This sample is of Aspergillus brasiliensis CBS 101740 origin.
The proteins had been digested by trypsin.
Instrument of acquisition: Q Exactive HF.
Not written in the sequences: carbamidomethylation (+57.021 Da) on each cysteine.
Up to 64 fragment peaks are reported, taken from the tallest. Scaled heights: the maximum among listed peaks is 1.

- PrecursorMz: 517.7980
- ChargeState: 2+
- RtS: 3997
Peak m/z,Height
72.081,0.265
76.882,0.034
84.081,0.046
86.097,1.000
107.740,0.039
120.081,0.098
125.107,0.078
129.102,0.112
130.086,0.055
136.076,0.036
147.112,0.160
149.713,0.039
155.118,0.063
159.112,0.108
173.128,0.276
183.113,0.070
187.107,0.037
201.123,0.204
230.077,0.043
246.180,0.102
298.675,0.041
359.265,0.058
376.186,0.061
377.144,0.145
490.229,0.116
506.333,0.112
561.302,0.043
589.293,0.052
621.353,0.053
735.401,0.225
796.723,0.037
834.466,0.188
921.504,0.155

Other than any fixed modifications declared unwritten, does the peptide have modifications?
No modifications to list.

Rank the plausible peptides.
- LSVNDFLVK 0.99

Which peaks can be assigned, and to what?
| m/z | ion |
|---|---|
| 86.097 | immonium L/I |
| 173.128 | a2 |
| 72.081 | immonium V |
| 735.401 | y6 |
| 201.123 | b2 |
| 834.466 | y7 |
| 147.112 | y1 |
| 921.504 | y8 |
| 377.144 | int. NDF |
| 490.229 | int. NDFL |
| 129.102 | y1-H2O |
| 506.333 | y4 |
| 159.112 | int. SV-CO |
| 246.180 | y2 |
| 120.081 | immonium F |
| 183.113 | b2-H2O |
| 376.186 | int. DFL |
| 359.265 | y3 |
| 130.086 | y1-NH3 |
| 621.353 | y5 |
| 84.081 | immonium K-NH3 |
| 230.077 | int. ND |
| 187.107 | int. SV |